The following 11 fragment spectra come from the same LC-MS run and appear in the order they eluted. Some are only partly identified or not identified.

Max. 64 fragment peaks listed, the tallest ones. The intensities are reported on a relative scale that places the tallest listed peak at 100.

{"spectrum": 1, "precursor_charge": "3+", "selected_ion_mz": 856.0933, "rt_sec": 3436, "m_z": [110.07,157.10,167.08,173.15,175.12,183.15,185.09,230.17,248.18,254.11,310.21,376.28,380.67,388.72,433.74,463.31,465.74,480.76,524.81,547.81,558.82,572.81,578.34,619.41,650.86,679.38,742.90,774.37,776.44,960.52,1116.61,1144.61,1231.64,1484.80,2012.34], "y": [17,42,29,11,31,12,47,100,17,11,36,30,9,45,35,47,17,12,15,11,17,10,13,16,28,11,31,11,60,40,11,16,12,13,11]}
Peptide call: (+229.16)-M(+15.99)GPSSS(+79.97)PIPSPSPSPTDSK(+229.16)R
Reliability: 45%
Runners-up: (+229.16)-M(+15.99)GPSS(+79.97)SPIPSPSPSPTDSK(+229.16)R (25%); (+229.16)-M(+15.99)GPS(+79.97)SSPIPSPSPSPTDSK(+229.16)R (15%)
Measured neutral mass: 2565.258 Da
Peak labels for the first candidate: 230.17 -> intact tag, 310.21 -> y3++, 175.12 -> y1, 742.90 -> y12++, 650.86 -> y10++, 558.82 -> y8++, 619.41 -> y3, 1484.80 -> y12, 774.37 -> b6-H3PO4, 1116.61 -> y8

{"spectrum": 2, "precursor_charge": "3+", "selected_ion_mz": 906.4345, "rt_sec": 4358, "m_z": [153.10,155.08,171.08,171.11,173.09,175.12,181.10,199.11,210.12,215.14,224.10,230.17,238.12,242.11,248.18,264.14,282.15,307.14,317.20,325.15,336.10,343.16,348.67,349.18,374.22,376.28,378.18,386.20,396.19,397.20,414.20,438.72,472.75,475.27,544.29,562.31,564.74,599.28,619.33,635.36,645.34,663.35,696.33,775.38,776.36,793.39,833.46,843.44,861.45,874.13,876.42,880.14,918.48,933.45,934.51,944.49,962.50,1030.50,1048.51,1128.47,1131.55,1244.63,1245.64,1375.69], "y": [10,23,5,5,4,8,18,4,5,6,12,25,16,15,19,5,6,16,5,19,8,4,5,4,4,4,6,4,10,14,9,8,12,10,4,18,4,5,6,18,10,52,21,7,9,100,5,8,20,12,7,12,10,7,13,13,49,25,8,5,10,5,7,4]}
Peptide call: (+229.16)-SGTSTPTTPGSTAITPGT(+79.97)PPSYSSR
Reliability: 99%
Modified residues: a TMT 6/10/11-plex tag on the N-terminus and phosphorylation on T18
Bonds covered: 14 of 24
Measured neutral mass: 2716.282 Da
Peak labels: 793.39 -> y7, 663.35 -> b5, 962.50 -> b8, 1030.50 -> y10-H3PO4, 230.17 -> intact tag, 155.08 -> internal PG, 696.33 -> y6, 861.45 -> b7, 635.36 -> a5, 562.31 -> b4, 181.10 -> internal TP-H2O, 242.11 -> internal PGS, 397.20 -> y7++, 944.49 -> b8-H2O, 224.10 -> internal PGS-H2O, 645.34 -> b5-H2O, 1131.55 -> y11-H3PO4, 475.27 -> b3, 776.36 -> y7-NH3, 414.20 -> internal PGSTA, 438.72 -> y8-H3PO4++, 843.44 -> b7-H2O, 336.10 -> internal PGT(+79.97), 175.12 -> y1, 1245.64 -> y12-H3PO4 M+1, 933.45 -> y9-H3PO4, 775.38 -> y7-H2O, 876.42 -> y8-H3PO4, 282.15 -> internal PPS, 215.14 -> internal IT, 1128.47 -> y10, 1244.63 -> y12-H3PO4, 599.28 -> y5, 833.46 -> a7, 317.20 -> b1, 264.14 -> internal PPS-H2O, 348.67 -> y6++, 171.11 -> internal TP-CO, 1375.69 -> b13, 544.29 -> b4-H2O, 199.11 -> internal TP, 564.74 -> y10++, 343.16 -> internal TPGS, 374.22 -> b2, 349.18 -> y3, 173.09 -> internal TA

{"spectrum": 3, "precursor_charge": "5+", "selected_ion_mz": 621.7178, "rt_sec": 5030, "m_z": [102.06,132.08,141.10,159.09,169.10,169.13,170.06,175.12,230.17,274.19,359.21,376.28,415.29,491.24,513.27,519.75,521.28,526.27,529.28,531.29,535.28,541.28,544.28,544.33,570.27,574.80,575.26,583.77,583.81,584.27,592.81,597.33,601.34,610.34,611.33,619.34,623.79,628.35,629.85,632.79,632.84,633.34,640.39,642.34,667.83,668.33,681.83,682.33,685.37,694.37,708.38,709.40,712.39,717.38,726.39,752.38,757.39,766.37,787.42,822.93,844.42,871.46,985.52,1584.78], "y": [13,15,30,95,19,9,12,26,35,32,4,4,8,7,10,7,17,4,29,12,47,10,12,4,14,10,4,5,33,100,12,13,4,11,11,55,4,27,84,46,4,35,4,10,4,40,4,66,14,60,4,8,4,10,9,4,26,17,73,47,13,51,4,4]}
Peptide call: (+229.16)-ETS(+79.97)PTRGEPVPAWEGK(+229.16)SPEQEVR
Reliability: 60%
Runners-up: (+229.16)-ET(+79.97)SPTRGEPVPAWEGK(+229.16)SPEQEVR (35%)
Measured neutral mass: 3103.553 Da
Peak labels for the first candidate: 584.27 -> b8++, 159.09 -> immonium W, 629.85 -> y9++, 787.42 -> y11++, 682.33 -> b10++, 694.37 -> y10++, 871.46 -> y13++, 535.28 -> b8-H3PO4++, 822.93 -> y12++, 632.79 -> b9++, 230.17 -> intact tag, 633.34 -> b10-H3PO4++, 583.81 -> b9-H3PO4++, 274.19 -> y2, 141.10 -> internal PA-CO, 529.28 -> b3-H3PO4, 757.39 -> y6, 175.12 -> y1, 169.10 -> internal PA, 766.37 -> b12++, 685.37 -> y10-H2O++, 844.42 -> y7, 102.06 -> immonium E, 531.29 -> y4, 541.28 -> internal PTRGE, 717.38 -> b12-H3PO4++, 415.29 -> internal GK(+229.16), 519.75 -> b7++, 491.24 -> b6++, 623.79 -> b9-H2O++, 601.34 -> y8++, 575.26 -> b8-H2O++, 544.33 -> internal EGK(+229.16), 359.21 -> b1

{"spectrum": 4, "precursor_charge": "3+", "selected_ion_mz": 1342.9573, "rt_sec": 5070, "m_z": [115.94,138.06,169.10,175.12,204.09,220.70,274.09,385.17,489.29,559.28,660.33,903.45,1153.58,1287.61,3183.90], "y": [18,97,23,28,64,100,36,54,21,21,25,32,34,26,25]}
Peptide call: (+229.16)-SATPATDGSAT(+79.97)PATDGSVTPATDGSITPATDGSVTPATDR
Reliability: 20%
Runners-up: (+229.16)-SATPATDGSATPATDGSVTPATDGSIT(+79.97)PATDGSVTPATDR (10%); (+229.16)-SATPATDGSATPATDGSVT(+79.97)PATDGSITPATDGSVTPATDR (10%); (+229.16)-SATPAT(+79.97)DGSATPATDGSVTPATDGSITPATDGSVTPATDR (5%)
Measured neutral mass: 4025.850 Da
Peak labels for the first candidate: 385.17 -> internal PATD, 903.45 -> y9, 175.12 -> y1, 1287.61 -> y13, 660.33 -> y6, 559.28 -> y5, 489.29 -> b3

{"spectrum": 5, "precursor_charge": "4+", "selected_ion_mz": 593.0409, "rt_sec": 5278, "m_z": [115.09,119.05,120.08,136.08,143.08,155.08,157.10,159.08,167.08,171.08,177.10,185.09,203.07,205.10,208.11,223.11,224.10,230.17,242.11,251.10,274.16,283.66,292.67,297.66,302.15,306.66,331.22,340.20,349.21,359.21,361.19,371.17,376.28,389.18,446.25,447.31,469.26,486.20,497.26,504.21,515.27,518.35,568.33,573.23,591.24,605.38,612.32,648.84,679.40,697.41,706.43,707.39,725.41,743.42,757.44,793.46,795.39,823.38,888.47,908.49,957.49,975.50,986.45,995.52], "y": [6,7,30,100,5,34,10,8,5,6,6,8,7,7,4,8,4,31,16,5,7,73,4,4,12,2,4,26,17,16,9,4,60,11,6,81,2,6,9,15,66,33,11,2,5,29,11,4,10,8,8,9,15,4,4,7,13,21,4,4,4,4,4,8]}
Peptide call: (+229.16)-ESS(+79.97)PLYSPGFSDSTSAAK(+229.16)
Reliability: 98%
Modified residues: a TMT 6/10/11-plex tag on the N-terminus, phosphorylation on S3 and a TMT 6/10/11-plex tag on K18
Bonds covered: 13 of 17
Measured neutral mass: 2368.134 Da
Peak labels: 136.08 -> immonium Y, 447.31 -> y2, 515.27 -> b3-H3PO4, 376.28 -> y1, 155.08 -> internal PG, 518.35 -> y3, 230.17 -> intact tag, 120.08 -> immonium F, 605.38 -> y4, 823.38 -> b5, 242.11 -> internal SPG, 359.21 -> b1, 504.21 -> internal PGFSD, 725.41 -> b5-H3PO4, 795.39 -> a5, 302.15 -> internal PGF, 612.32 -> b4-H3PO4, 389.18 -> internal SPGF, 157.10 -> internal SP-CO, 995.52 -> y8, 159.08 -> internal SA, 706.43 -> y5, 185.09 -> internal SP, 223.11 -> internal YS-CO, 793.46 -> y6, 203.07 -> internal SD, 205.10 -> internal GF, 115.09 -> internal AA-CO, 177.10 -> internal GF-CO, 446.25 -> b2, 591.24 -> internal PGFSDS, 251.10 -> internal YS, 143.08 -> internal AA, 167.08 -> internal SP-H2O, 648.84 -> y11++, 331.22 -> a1, 908.49 -> y7, 986.45 -> b6, 224.10 -> internal SPG-H2O, 888.47 -> b6-H3PO4, 975.50 -> b7-H3PO4

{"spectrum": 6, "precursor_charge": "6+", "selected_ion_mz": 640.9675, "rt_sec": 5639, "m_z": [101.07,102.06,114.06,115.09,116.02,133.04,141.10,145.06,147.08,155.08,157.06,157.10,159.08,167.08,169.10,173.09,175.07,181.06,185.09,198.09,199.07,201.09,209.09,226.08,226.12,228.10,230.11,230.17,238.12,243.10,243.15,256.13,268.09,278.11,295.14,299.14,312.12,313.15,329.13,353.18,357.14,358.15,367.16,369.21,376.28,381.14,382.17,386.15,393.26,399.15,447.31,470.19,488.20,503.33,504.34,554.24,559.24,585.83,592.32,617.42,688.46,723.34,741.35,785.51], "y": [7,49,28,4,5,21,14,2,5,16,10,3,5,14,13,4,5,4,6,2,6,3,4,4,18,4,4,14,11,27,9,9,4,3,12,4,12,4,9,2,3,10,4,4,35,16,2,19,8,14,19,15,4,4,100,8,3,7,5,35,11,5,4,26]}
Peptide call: (+42.01)-AESSAATQS(+79.97)PSVSSSSSGAEPSALGGGGGSPGAC(+57.02)PALGAK(+229.16)
Reliability: 60%
Runners-up: (+42.01)-AESSAATQSPSVSSSSSGAEPSALGGGGGS(+79.97)PGAC(+57.02)PALGAK(+229.16) (10%); (+42.01)-AESSAAT(+79.97)QSPSVSSSSSGAEPSALGGGGGSPGAC(+57.02)PALGAK(+229.16) (5%)
Measured neutral mass: 3839.761 Da
Peak labels for the first candidate: 504.34 -> y3, 102.06 -> immonium E, 376.28 -> y1, 617.42 -> y4, 114.06 -> b1, 243.10 -> b2, 785.51 -> y6, 133.04 -> immonium C(cam), 447.31 -> y2, 386.15 -> internal PGAC(+57.02), 226.12 -> internal PGA, 155.08 -> internal PG, 470.19 -> b5-H2O, 230.17 -> intact tag, 167.08 -> internal PS-H2O, 399.15 -> b4-H2O, 141.10 -> internal PA-CO, 169.10 -> internal PA, 312.12 -> b3-H2O, 238.12 -> internal PSA-H2O, 688.46 -> y5, 157.06 -> internal SS-H2O, 329.13 -> internal AC(+57.02)P, 256.13 -> internal PSA, 554.24 -> internal PGAC(+57.02)PA, 393.26 -> y6++, 585.83 -> y10++, 101.07 -> immonium Q, 185.09 -> internal PS, 147.08 -> internal SS-CO, 159.08 -> internal SA, 175.07 -> internal SS, 173.09 -> internal AT, 313.15 -> internal SPGA, 488.20 -> b5, 299.14 -> internal GGSP, 230.11 -> internal TQ, 369.21 -> internal PSAL, 157.10 -> internal PS-CO, 559.24 -> b6, 201.09 -> internal AE, 145.06 -> internal SG

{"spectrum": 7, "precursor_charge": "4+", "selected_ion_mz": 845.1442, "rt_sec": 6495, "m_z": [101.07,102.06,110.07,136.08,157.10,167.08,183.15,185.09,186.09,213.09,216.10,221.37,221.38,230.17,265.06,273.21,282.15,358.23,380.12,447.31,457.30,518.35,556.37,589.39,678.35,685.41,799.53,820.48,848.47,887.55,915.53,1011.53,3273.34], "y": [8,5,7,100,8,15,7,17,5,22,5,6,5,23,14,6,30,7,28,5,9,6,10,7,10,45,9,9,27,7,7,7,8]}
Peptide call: (+229.16)-QVVEYYASQGIS(+79.97)PGAPRPSTPAM(+15.99)TPSPS(+79.97)P
Reliability: 25%
Runners-up: (+229.16)-QVVEYYASQGISPGAPRPST(+79.97)PAM(+15.99)TPSPS(+79.97)P (15%); (+229.16)-QVVEYYASQGISPGAPRPSTPAM(+15.99)T(+79.97)PSPS(+79.97)P (15%); (+229.16)-QVVEYYASQGISPGAPRPSTPAM(+15.99)TPS(+79.97)PS(+79.97)P (15%)
Measured neutral mass: 3376.548 Da
Peak labels for the first candidate: 136.08 -> immonium Y, 685.41 -> b4, 282.15 -> y3-H3PO4, 380.12 -> y3, 848.47 -> b5, 230.17 -> intact tag, 185.09 -> y2-H3PO4, 265.06 -> y2-H2O, 556.37 -> b3, 457.30 -> b2, 820.48 -> a5, 101.07 -> immonium Q, 358.23 -> b1, 1011.53 -> b6, 102.06 -> immonium E, 186.09 -> internal QG, 216.10 -> internal SQ

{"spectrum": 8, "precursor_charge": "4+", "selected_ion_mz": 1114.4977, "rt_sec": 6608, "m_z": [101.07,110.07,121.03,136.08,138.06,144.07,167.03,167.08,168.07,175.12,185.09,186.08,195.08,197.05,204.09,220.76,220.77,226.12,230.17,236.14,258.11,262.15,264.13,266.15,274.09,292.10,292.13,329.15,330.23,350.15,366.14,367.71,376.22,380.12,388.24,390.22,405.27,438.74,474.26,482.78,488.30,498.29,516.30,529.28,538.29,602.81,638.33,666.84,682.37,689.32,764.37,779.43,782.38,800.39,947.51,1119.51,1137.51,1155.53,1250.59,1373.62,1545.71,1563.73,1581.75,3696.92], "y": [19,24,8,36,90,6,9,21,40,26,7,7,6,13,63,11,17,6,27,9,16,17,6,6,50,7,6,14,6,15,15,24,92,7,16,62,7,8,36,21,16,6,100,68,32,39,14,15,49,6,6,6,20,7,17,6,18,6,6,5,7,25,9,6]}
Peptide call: (+229.16)-ASQPS(+79.97)PPAQEAGYSTLAQSYTPDHPSELPEEPSS(+79.97)PQER
Reliability: 25%
Runners-up: (+229.16)-ASQPS(+79.97)PPAQEAGYSTLAQSYT(+79.97)PDHPSELPEEPSSPQER (25%); (+229.16)-ASQPS(+79.97)PPAQEAGYSTLAQSYTPDHPSELPEEPS(+79.97)SPQER (10%); (+229.16)-ASQPS(+79.97)PPAQEAGYSTLAQS(+79.97)YTPDHPSELPEEPSSPQER (5%)
Measured neutral mass: 4453.962 Da
Peak labels for the first candidate: 516.30 -> b3, 529.28 -> y4, 682.37 -> b5-H3PO4, 136.08 -> immonium Y, 230.17 -> intact tag, 175.12 -> y1, 1563.73 -> y14-H3PO4, 110.07 -> immonium H, 782.38 -> y7-H3PO4, 101.07 -> immonium Q, 947.51 -> b8-H3PO4, 258.11 -> internal EAG, 388.24 -> b2, 488.30 -> a3, 350.15 -> internal PDH, 329.15 -> internal AQE, 498.29 -> b3-H2O, 779.43 -> b6-H3PO4, 292.13 -> internal AGY, 266.15 -> internal PPA

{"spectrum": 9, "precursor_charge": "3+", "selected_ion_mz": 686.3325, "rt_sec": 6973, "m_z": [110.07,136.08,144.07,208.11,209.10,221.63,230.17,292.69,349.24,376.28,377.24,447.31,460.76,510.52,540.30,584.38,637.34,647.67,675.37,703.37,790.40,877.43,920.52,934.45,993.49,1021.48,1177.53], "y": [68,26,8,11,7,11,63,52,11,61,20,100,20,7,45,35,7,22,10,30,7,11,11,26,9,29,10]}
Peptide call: (+229.16)-FYYSSGSSS(+79.97)PTHAK(+229.16)
Reliability: 70%
Runners-up: (+229.16)-FYYSSGSS(+79.97)SPTHAK(+229.16) (20%); (+229.16)-FYYSSGSSSPT(+79.97)HAK(+229.16) (5%)
Measured neutral mass: 2055.976 Da
Peak labels for the first candidate: 447.31 -> y2, 110.07 -> immonium H, 230.17 -> intact tag, 376.28 -> y1, 292.69 -> y3++, 540.30 -> b2, 584.38 -> y3, 703.37 -> b3, 1021.48 -> b7, 136.08 -> immonium Y, 934.45 -> b6, 377.24 -> b1, 877.43 -> b5, 349.24 -> a1, 1177.53 -> b9-H3PO4, 675.37 -> a3, 993.49 -> a7, 209.10 -> internal HA, 790.40 -> b4

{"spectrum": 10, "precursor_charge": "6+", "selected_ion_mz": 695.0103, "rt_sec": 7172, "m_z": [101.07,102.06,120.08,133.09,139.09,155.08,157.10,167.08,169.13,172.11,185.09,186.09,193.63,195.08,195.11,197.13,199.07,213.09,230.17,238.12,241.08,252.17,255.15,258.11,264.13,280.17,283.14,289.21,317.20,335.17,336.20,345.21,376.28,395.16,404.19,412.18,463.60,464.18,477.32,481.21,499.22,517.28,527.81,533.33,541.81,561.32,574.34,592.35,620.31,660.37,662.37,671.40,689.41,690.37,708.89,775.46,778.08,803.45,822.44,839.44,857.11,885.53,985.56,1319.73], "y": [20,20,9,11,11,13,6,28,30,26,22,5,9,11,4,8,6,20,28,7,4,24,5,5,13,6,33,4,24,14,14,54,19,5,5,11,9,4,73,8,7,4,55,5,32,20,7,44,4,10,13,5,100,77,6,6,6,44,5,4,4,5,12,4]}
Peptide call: (+229.16)-SPFEIIS(+79.97)PPASPPEM(+15.99)TGQRVPSAPGQES(+79.97)PVPDTK(+229.16)
Reliability: 40%
Runners-up: (+229.16)-SPFEIIS(+79.97)PPAS(+79.97)PPEM(+15.99)TGQRVPSAPGQESPVPDTK(+229.16) (35%); (+229.16)-SPFEIIS(+79.97)PPASPPEM(+15.99)TGQRVPS(+79.97)APGQESPVPDTK(+229.16) (5%)
Measured neutral mass: 4164.018 Da
Peak labels for the first candidate: 689.41 -> y4, 690.37 -> b4, 477.32 -> y2, 345.21 -> y4++, 803.45 -> b5, 592.35 -> y3, 283.14 -> internal PGQ, 169.13 -> internal VP-CO, 230.17 -> intact tag, 167.08 -> internal SP-H2O, 317.20 -> b1, 185.09 -> internal SP, 102.06 -> immonium E, 101.07 -> immonium Q, 561.32 -> b3, 213.09 -> internal PD, 376.28 -> y1, 336.20 -> y4-H2O++, 662.37 -> a4, 155.08 -> internal PG, 985.56 -> b7-H3PO4, 412.18 -> internal PGQE, 120.08 -> immonium F, 197.13 -> internal VP, 574.34 -> y3-H2O, 157.10 -> internal SP-CO, 775.46 -> a5, 186.09 -> internal GQ, 258.11 -> internal QE, 671.40 -> y4-H2O, 885.53 -> y6, 533.33 -> a3, 195.11 -> internal PP, 289.21 -> a1

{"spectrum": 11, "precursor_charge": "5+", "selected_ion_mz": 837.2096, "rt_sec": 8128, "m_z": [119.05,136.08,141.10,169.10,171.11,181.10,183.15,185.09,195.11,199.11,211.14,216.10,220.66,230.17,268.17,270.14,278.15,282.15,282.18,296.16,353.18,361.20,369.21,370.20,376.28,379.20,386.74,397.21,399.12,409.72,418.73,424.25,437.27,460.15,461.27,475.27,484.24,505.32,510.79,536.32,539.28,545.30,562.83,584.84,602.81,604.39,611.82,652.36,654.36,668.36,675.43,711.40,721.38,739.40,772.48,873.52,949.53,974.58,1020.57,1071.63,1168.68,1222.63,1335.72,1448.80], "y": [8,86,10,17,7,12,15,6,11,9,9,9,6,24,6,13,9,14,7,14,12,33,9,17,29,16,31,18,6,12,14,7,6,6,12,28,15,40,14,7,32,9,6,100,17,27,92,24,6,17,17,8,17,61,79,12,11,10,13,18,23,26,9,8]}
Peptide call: (+229.16)-GHDLSPLASDILTNTS(+79.97)GSMDEGDDYLPPTTPAVEK(+229.16)
Reliability: 25%
Runners-up: (+229.16)-GHDLSPLASDILTNTSGS(+79.97)MDEGDDYLPPTTPAVEK(+229.16) (25%); (+229.16)-GHDLSPLASDILTNT(+79.97)SGSMDEGDDYLPPTTPAVEK(+229.16) (20%); (+229.16)-GHDLSPLASDILT(+79.97)NTSGSMDEGDDYLPPTTPAVEK(+229.16) (15%)
Measured neutral mass: 4181.012 Da
Peak labels for the first candidate: 584.84 -> y9++, 611.82 -> b10++, 136.08 -> immonium Y, 772.48 -> y5, 739.40 -> b5, 505.32 -> y2, 361.20 -> b5-H2O++, 539.28 -> b3, 386.74 -> y5++, 376.28 -> y1, 475.27 -> b7++, 604.39 -> y3, 1222.63 -> b10, 652.36 -> b4, 230.17 -> intact tag, 1168.68 -> y9, 1071.63 -> y8, 397.21 -> internal PPTT, 602.81 -> b10-H2O++, 668.36 -> b11++, 169.10 -> internal PA, 721.38 -> b5-H2O, 370.20 -> b5++, 675.43 -> y4, 484.24 -> internal PLASD, 183.15 -> internal PL-CO, 418.73 -> b6++, 296.16 -> internal PPT, 510.79 -> b8++, 270.14 -> b3++, 1020.57 -> b8, 873.52 -> y6, 409.72 -> b6-H2O++, 181.10 -> internal PT-H2O, 949.53 -> b7, 195.11 -> internal PP, 974.58 -> y7, 141.10 -> internal PA-CO, 211.14 -> internal PL, 278.15 -> internal PPT-H2O, 216.10 -> internal TN, 199.11 -> internal PT, 369.21 -> internal SPLA, 545.30 -> b9-H2O++, 1335.72 -> b11, 711.40 -> a5, 1448.80 -> b12, 171.11 -> internal AV, 536.32 -> y8++, 282.18 -> internal PLA, 424.25 -> b2, 268.17 -> internal PAV, 437.27 -> y6++, 185.09 -> internal SP

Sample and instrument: Sample organism: Mus musculus. Conditions of this sample: method: TMT labelled, phosphopeptide enrichment, LC-MS/MS. Proteolytic enzyme: trypsin. Fragmentation: HCD.